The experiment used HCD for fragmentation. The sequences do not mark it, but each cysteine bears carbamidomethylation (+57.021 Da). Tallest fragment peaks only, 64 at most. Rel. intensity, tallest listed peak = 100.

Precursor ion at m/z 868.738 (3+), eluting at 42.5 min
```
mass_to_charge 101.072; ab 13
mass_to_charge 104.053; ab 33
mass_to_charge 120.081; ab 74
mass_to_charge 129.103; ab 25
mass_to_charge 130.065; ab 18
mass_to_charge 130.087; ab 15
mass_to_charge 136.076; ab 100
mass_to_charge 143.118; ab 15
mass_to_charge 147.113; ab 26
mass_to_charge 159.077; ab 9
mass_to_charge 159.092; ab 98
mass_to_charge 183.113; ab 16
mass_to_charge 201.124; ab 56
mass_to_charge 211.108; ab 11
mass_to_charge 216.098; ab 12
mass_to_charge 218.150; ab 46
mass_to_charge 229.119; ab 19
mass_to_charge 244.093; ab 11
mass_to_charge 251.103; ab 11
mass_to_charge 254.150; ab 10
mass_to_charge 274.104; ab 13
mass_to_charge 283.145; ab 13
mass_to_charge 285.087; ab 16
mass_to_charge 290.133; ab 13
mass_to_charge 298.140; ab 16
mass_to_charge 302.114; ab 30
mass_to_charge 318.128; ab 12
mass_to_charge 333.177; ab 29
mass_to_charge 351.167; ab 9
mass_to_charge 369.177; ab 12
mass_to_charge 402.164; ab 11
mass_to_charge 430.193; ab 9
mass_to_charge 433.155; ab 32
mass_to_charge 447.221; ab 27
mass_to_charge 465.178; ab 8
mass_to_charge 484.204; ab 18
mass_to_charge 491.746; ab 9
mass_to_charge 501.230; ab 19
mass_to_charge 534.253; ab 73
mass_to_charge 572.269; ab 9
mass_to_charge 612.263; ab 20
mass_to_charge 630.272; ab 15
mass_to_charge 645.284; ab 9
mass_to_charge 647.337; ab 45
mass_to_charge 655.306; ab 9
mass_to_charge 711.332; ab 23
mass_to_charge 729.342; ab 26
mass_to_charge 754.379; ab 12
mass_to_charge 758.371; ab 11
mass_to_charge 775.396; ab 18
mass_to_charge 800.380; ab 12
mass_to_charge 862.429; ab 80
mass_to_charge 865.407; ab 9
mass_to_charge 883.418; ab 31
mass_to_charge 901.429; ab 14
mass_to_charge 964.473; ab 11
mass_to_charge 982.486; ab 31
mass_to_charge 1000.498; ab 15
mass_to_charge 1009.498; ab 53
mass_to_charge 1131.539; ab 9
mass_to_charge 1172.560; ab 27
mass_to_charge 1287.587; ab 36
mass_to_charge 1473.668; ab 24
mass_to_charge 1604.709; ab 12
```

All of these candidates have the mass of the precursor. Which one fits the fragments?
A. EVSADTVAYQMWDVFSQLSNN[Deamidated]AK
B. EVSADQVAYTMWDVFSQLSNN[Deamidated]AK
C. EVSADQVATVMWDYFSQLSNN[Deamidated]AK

(C)

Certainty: 0.98
Fragment assignments:
immonium Q: 101.072
immonium M: 104.053
immonium F: 120.081
y1-H2O: 129.103
y1-NH3: 130.087
immonium Y: 136.076
y1: 147.113
int SA: 159.077
immonium W: 159.092
a2: 201.124
b2-H2O: 211.108
int SQ: 216.098
y2: 218.150
b2: 229.119
int DQ: 244.093
int SAD: 274.104
int MW-CO: 290.133
b3-H2O: 298.140
int WD: 302.114
int MW: 318.128
y3: 333.177
b4-H2O: 369.177
int SADQ: 402.164
y4-NH3: 430.193
int MWD: 433.155
y4: 447.221
int WDY: 465.178
b5-H2O: 484.204
y5: 534.253
b6-H2O: 612.263
b6: 630.272
y6: 647.337
b7-H2O: 711.332
b7: 729.342
y7-NH3: 758.371
y7: 775.396
b8: 800.380
y8: 862.429
b9-H2O: 883.418
b9: 901.429
b10-H2O: 982.486
b10: 1000.498
y9: 1009.498
b11: 1131.539
y10: 1172.560
y11: 1287.587
y12: 1473.668
y13: 1604.709